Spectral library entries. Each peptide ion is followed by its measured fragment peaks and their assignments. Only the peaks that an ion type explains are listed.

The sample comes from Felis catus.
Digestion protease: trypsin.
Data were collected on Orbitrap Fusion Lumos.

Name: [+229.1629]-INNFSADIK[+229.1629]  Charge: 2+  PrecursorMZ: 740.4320
120.08  3 = immonium F
230.17  81 = cleaved tag
315.26  27 = a1
343.25  33 = b1
376.27  47 = y1
429.30  3 = a2
457.30  12 = b2
489.36  82 = y2
543.34  7 = a3
571.34  24 = b3
604.38  11 = y3
675.42  13 = y4
690.41  12 = a4
718.41  17 = b4
731.43  15 = p-H2O^2
731.92  50 = p-NH3^2
762.45  24 = y5
805.44  15 = b5
876.47  11 = b6
909.52  16 = y6
974.47  12 = b7-NH3
991.50  100 = b7
1023.56  15 = y7
1104.58  12 = b8
1120.58  4 = y8-NH3
1137.61  42 = y8
Probability: 0.99

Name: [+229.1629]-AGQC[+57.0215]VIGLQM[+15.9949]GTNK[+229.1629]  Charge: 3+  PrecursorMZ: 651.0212
133.04  13 = immonium C(cam)
230.17  87 = cleaved tag
299.17  8 = int. GLQ
301.21  12 = b1
376.28  100 = y1
453.24  10 = y6-H2O^2
473.29  10 = y2-NH3
486.29  10 = b3
490.32  40 = y2
591.36  24 = y3
618.32  16 = a4
646.32  73 = b4
648.39  81 = y4
717.39  34 = a5
731.42  44 = y5-CH4SO
745.38  80 = b5
795.42  21 = y5
858.47  51 = b6
915.49  92 = b7
1000.58  12 = a8
1028.58  29 = b8
Probability: 0.99